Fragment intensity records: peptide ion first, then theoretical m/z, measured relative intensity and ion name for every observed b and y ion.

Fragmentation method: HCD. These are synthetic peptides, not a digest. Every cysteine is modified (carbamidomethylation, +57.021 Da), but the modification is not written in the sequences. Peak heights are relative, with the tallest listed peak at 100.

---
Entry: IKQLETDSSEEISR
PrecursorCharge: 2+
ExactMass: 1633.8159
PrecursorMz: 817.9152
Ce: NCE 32
mz_array: [175.119,242.186,262.151,370.245,375.235,483.329,504.278,512.233,612.372,697.326,720.352,761.373,807.384,828.446,922.411,1023.459,1152.501,1265.586,1393.644]
intensity_array: [11,49,15,64,11,6,13,4,15,6,13,74,55,6,40,92,100,100,66]
ion: ["y1","b2","y2","b3","y3","b4","y4","y9++","b5","y12++","y6","y13++","y7","b7","y8","y9","y10","y11","y12"]

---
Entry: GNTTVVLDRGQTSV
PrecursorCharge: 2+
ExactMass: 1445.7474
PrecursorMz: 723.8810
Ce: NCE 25
mz_array: [172.072,273.119,306.166,374.167,473.235,571.302,572.304,638.349,647.347,685.388,762.374,875.458,956.516,974.527,1073.595,1141.596,1174.643]
intensity_array: [12,28,8,8,24,16,8,4,16,4,40,56,16,100,32,32,20]
ion: ["b2","b3","y3","b4","b5","b11++","b6","y12++","y6","b7","y7","y8","b9","y9","y10","b11","y11"]

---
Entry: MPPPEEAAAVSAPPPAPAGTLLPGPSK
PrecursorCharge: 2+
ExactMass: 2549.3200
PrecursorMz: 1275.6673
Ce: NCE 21
mz_array: [229.101,485.272,598.356,681.291,752.328,823.365,869.509,894.403,993.471,1037.599,1080.503,1151.540,1161.621,1205.689,1210.147,1248.593,1302.742,1399.794,1470.832,1557.864,1656.932,1727.969]
intensity_array: [1,22,3,1,2,4,1,8,22,5,8,86,19,1,3,4,6,100,7,15,4,2]
ion: ["b2","y5","y6","b6","b7","b8","y9","b9","b10","y11","b11","b12","y25++","y13","y26++","b13","y14","y15","y16","y17","y18","y19"]

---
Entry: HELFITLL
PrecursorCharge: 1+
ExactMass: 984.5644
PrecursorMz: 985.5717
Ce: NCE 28
mz_array: [267.109,380.193,527.261,640.345,741.393,854.477]
intensity_array: [54,47,100,95,54,65]
ion: ["b2","b3","b4","b5","b6","b7"]

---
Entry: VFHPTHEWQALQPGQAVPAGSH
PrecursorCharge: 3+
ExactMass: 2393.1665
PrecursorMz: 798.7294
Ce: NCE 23
mz_array: [156.077,384.203,460.733,468.220,524.762,567.289,581.775,617.294,638.326,673.836,737.865,766.384,823.406,878.931,914.450,920.458,963.984,1005.993,1034.484,1048.517,1120.056,1162.543,1233.580,1346.664,1474.723]
intensity_array: [15,12,48,48,8,8,23,65,9,38,85,5,8,3,8,100,6,5,6,6,3,6,5,8,18]
ion: ["y1","b3","y10++","y5","y11++","y6","b9++","b10++","y7","b11++","b12++","y8","y9","b15++","b16++","y10","b17++","y19++","b8","y11","b21++","b9","b10","b11","b12"]

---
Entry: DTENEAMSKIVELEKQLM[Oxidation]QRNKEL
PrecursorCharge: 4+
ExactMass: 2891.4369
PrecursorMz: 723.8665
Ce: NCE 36
mz_array: [132.102,217.082,346.124,389.239,460.167,515.952,588.314,589.210,629.684,652.361,659.383,672.382,701.393,716.882,745.073,768.752,773.424,787.442,811.766,837.946,849.781,887.480,892.795,926.477,934.477,944.022,1008.070,1047.562,1051.586,1117.106,1152.624,1175.620]
intensity_array: [27,88,15,12,7,11,27,16,8,32,9,11,33,21,28,33,40,24,23,55,49,100,28,11,28,51,12,25,44,17,17,23]
ion: ["y1","b2","b3","y3","b4","y12+++","y9++","b5","y15+++","y10++","y5","y16+++","y17+++","y11++","y18+++","y19+++","y12++","y6","y20+++","y13++","y21+++","y14++","y22+++","y23+++","y7","y15++","y16++","y8","y17++","y18++","y19++","y9"]

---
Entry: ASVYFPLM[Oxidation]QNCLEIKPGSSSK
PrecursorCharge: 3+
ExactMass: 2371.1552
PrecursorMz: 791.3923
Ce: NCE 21
mz_array: [159.076,258.145,421.208,562.283,568.277,603.313,690.378,724.364,797.882,854.424,902.950,976.484,1058.016,1107.550]
intensity_array: [1,8,11,3,10,2,2,2,3,3,100,38,19,2]
ion: ["b2","b3","b4","y6","b5","y11++","y7","y13++","y14++","y15++","y16++","y17++","y18++","y19++"]

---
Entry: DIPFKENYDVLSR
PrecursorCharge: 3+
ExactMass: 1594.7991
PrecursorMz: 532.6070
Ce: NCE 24
mz_array: [229.118,262.151,375.235,474.303,562.291,589.330,635.825,684.351,866.437,995.479]
intensity_array: [12,2,6,6,7,4,7,100,1,2]
ion: ["b2","y2","y3","y4","y9++","y5","y10++","y11++","y7","y8"]

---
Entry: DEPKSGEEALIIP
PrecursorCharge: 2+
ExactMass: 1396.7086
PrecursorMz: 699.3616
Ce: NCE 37
mz_array: [116.071,229.155,245.077,342.130,436.685,470.225,472.204,528.746,557.257,614.278,743.321,872.363,943.400,1056.484,1169.568]
intensity_array: [100,36,24,2,15,3,11,1,5,2,6,25,59,44,9]
ion: ["y1","y2","b2","b3","b8++","b4","b9++","b10++","b5","b6","b7","b8","b9","b10","b11"]